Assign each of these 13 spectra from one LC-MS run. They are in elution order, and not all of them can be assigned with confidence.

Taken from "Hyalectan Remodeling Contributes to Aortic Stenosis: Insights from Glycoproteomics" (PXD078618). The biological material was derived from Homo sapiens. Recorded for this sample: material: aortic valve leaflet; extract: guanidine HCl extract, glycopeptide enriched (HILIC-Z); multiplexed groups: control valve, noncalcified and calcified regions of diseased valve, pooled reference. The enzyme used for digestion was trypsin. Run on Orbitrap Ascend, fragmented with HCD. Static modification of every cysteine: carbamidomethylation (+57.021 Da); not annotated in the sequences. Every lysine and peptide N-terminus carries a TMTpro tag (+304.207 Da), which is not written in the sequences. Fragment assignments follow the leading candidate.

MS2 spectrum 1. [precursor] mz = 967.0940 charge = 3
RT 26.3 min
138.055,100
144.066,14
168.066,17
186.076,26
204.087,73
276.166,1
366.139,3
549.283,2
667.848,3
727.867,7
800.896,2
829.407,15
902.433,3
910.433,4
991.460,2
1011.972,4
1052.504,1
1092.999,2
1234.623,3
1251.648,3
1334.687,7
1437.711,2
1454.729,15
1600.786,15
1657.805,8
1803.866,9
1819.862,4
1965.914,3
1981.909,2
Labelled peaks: 276.166: y2 +TR; 549.283: b2 +ED; 138.055: HexNAc fragment oxonium; 144.066: HexNAc fragment oxonium; 168.066: HexNAc-2H2O oxonium; 186.076: HexNAc-H2O oxonium; 204.087: HexNAc oxonium; 366.139: HexHexNAc oxonium; 727.867: Y1^2+; 800.896: Y1+Fuc^2+; 829.407: Y2^2+; 902.433: Y2+Fuc^2+; 910.433: Y3^2+; 991.460: Y4^2+; 1251.648: Y0; 1454.729: Y1; 1600.786: Y1+Fuc; 1657.805: Y2; 1803.866: Y2+Fuc; 1819.862: Y3; 1981.909: Y4
Best candidate: EDALN[+1647.6132]ETR - 0.90

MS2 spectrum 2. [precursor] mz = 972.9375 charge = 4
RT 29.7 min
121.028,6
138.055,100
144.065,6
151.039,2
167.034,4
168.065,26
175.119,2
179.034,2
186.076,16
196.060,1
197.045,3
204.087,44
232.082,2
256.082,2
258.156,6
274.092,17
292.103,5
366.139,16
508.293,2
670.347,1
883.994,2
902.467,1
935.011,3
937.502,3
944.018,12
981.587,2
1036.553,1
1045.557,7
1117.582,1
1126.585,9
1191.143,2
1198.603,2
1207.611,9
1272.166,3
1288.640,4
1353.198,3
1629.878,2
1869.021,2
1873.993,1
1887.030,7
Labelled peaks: 175.119: y1 +R; 981.587: b3 +KED; 258.156: y2-18; 138.055: HexNAc fragment oxonium; 144.065: HexNAc fragment oxonium; 168.065: HexNAc-2H2O oxonium; 186.076: HexNAc-H2O oxonium; 204.087: HexNAc oxonium; 274.092: NeuAc-H2O oxonium; 292.103: NeuAc oxonium; 366.139: HexHexNAc oxonium; 944.018: Y1^2+; 1045.557: Y2^2+; 1126.585: Y3^2+; 1207.611: Y4^2+; 1288.640: Y5^2+; 1887.030: Y1
Best candidate: KEDALN[+2204.7724]ETR - 0.90

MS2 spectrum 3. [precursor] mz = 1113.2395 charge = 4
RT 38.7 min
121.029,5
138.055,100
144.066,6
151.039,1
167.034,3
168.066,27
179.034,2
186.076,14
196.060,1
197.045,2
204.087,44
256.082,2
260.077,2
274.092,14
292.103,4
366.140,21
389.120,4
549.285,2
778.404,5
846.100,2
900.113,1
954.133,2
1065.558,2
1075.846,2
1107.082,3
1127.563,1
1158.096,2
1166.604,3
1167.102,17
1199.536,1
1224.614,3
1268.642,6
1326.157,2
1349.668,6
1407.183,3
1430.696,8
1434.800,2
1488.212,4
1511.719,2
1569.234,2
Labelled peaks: nothing assigned
Best candidate: no confident match

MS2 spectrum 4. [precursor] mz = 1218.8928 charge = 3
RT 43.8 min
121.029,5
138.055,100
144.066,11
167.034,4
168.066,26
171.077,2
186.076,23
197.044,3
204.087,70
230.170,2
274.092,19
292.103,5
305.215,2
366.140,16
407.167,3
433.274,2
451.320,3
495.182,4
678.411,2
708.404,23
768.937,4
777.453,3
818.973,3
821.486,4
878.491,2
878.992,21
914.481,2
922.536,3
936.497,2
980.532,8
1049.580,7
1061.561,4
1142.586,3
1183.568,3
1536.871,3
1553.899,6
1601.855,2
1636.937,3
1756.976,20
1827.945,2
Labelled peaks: 451.320: y1 +K; 708.404: y3 +PC; 821.486: y4 +L; 922.536: y5 +T; 138.055: HexNAc fragment oxonium; 144.066: HexNAc fragment oxonium; 168.066: HexNAc-2H2O oxonium; 186.076: HexNAc-H2O oxonium; 204.087: HexNAc oxonium; 274.092: NeuAc-H2O oxonium; 292.103: NeuAc oxonium; 366.140: HexHexNAc oxonium; 777.453: Y0^2+; 878.992: Y1^2+; 980.532: Y2^2+; 1061.561: Y3^2+; 1142.586: Y4^2+; 1553.899: Y0; 1756.976: Y1; 305.215: cleaved tag
Best candidate: GGNVTLPCK with an N-glycan of about 2101 Da, composition not settled - 0.90

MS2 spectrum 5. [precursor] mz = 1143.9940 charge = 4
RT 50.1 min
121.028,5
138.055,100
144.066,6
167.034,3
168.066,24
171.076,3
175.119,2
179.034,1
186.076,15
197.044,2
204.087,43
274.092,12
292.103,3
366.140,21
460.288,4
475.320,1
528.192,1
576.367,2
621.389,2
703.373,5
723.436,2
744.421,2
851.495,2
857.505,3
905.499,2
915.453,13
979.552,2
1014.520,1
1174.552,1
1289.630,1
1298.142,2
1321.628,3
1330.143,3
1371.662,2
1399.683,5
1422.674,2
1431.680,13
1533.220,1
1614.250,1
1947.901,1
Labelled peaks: 175.119: y1 +R; 460.288: y4 +TAI; 703.373: y6 +QD; 915.453: y8 +PD; 1014.520: y9 +V; 1174.552: y10 +C; 475.320: b2 +GL; 576.367: b3 +T; 723.436: b4 +F; 851.495: b5 +Q; 979.552: b6 +Q; 138.055: HexNAc fragment oxonium; 144.066: HexNAc fragment oxonium; 168.066: HexNAc-2H2O oxonium; 186.076: HexNAc-H2O oxonium; 204.087: HexNAc oxonium; 274.092: NeuAc-H2O oxonium; 292.103: NeuAc oxonium; 366.140: HexHexNAc oxonium; 528.192: Hex2HexNAc oxonium; 1330.143: Y0^2+; 1431.680: Y1^2+; 1533.220: Y2^2+; 1614.250: Y3^2+
Best candidate: GLTFQQN[+1913.6770]ASSM[+15.9949]CVPDQDTAIR - 0.90

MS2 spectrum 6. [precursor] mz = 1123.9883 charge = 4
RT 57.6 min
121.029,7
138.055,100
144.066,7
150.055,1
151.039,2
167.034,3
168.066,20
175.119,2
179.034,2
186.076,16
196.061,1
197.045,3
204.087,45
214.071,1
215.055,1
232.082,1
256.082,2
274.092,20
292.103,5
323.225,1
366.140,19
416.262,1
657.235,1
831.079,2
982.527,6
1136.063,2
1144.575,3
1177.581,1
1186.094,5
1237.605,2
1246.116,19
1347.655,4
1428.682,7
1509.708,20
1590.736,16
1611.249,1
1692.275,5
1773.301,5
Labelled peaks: nothing assigned
Best candidate: none found

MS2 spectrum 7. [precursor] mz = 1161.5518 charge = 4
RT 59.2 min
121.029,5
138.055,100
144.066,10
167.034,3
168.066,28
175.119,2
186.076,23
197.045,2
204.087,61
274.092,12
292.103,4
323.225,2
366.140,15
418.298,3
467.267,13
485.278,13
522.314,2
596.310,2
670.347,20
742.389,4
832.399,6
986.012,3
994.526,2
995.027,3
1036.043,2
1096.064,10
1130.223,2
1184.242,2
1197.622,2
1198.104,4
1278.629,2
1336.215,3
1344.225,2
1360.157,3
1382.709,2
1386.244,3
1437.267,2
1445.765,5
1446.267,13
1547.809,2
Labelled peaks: nothing assigned
Best candidate: unassigned

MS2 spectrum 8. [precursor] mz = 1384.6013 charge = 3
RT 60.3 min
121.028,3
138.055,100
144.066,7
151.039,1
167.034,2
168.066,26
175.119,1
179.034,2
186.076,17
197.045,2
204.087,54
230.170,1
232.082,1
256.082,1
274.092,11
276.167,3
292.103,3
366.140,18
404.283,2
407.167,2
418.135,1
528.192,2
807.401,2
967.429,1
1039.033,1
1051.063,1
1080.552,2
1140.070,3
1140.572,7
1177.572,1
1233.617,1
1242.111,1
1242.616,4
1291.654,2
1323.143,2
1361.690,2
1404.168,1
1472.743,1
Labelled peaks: nothing assigned
Best candidate: no reliable match

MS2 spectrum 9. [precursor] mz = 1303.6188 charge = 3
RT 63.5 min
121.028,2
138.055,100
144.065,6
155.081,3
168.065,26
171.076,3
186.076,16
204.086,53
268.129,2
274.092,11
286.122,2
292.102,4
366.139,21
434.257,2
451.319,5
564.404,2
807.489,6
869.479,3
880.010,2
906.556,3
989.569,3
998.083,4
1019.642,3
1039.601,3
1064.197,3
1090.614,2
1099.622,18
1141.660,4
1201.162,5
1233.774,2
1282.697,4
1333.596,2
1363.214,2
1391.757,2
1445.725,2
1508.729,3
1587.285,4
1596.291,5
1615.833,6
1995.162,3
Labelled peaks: 451.319: y1 +K; 564.404: y2 +L; 807.489: y4 +NE; 906.556: y5 +V; 1019.642: y6 +L; 1233.774: y8 +TL; 434.257: b1 +E; 138.055: HexNAc fragment oxonium; 144.065: HexNAc fragment oxonium; 168.065: HexNAc-2H2O oxonium; 186.076: HexNAc-H2O oxonium; 204.086: HexNAc oxonium; 274.092: NeuAc-H2O oxonium; 292.102: NeuAc oxonium; 366.139: HexHexNAc oxonium; 998.083: Y0^2+; 1099.622: Y1^2+; 1201.162: Y2^2+; 1363.214: Y4^2+; 1995.162: Y0
Best candidate: EVN[+1913.6770]DTLLVNELK - 0.90

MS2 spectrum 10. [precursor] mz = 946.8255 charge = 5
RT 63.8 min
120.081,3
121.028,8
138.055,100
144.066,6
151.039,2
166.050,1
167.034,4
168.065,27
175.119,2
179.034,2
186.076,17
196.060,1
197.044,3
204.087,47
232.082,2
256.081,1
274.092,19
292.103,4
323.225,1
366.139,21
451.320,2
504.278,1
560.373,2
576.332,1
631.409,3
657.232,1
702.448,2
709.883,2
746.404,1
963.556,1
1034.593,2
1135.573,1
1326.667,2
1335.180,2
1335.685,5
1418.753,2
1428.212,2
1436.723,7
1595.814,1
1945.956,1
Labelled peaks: 175.119: y1 +R; 504.278: y4 +EIS; 746.404: y6 +LE; 1135.573: y9 +NFQ; 560.373: b3 +AAL; 631.409: b4 +A; 702.448: b5 +A; 963.556: b7 +FN; 1034.593: b8 +A; 138.055: HexNAc fragment oxonium; 144.066: HexNAc fragment oxonium; 168.065: HexNAc-2H2O oxonium; 186.076: HexNAc-H2O oxonium; 204.087: HexNAc oxonium; 366.139: HexHexNAc oxonium; 1335.180: Y0^2+; 1436.723: Y1^2+; 120.081: immonium F; 1335.685: Y0^2+ isotope
Best candidate: AALAAFNAQNNGSNFQLEEISR plus an N-glycan near 2061 Da; its composition is open - 0.90

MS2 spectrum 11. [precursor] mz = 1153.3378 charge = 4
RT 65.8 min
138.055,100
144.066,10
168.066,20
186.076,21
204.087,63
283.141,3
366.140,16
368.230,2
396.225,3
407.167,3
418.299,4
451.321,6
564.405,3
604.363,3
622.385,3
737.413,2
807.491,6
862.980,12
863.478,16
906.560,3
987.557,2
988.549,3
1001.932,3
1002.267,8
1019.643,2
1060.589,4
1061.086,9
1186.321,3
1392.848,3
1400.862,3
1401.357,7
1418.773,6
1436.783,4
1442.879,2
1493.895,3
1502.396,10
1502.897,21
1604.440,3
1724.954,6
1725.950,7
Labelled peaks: nothing assigned
Best candidate: no reliable match

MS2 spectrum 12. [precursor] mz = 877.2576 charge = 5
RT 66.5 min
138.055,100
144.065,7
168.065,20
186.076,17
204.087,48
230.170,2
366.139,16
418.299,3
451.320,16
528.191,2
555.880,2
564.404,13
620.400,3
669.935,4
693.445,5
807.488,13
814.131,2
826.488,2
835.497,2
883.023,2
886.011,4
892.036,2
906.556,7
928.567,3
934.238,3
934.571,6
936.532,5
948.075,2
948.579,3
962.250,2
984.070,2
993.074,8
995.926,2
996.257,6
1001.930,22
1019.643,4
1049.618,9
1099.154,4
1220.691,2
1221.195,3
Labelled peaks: 451.320: y1 +K; 564.404: y2 +L; 693.445: y3 +E; 807.488: y4 +N; 906.556: y5 +V; 1019.643: y6 +L; 418.299: b1 +I; 555.880: b4^2+ +FLK; 620.400: b5^2+ +E; 669.935: b6^2+ +V; 948.075: b11^2+; 883.023: b10-17^2+; 138.055: HexNAc fragment oxonium; 144.065: HexNAc fragment oxonium; 168.065: HexNAc-2H2O oxonium; 186.076: HexNAc-H2O oxonium; 204.087: HexNAc oxonium; 366.139: HexHexNAc oxonium; 528.191: Hex2HexNAc oxonium; 934.238: Y0^3+; 1001.930: Y1^3+; 934.571: Y0^3+ isotope; 948.579: b11^2+ isotope
Best candidate: IFLKEVNDTLLVNELK carrying about 1582 Da of N-glycan of unsettled composition - 0.90

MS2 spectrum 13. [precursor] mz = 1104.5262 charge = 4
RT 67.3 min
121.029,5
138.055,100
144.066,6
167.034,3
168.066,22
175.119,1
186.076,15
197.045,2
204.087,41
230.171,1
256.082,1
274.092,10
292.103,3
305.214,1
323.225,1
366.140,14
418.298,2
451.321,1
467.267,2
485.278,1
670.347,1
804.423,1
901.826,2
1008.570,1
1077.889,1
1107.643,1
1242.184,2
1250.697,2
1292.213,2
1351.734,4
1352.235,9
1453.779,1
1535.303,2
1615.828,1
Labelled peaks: nothing assigned
Best candidate: not identified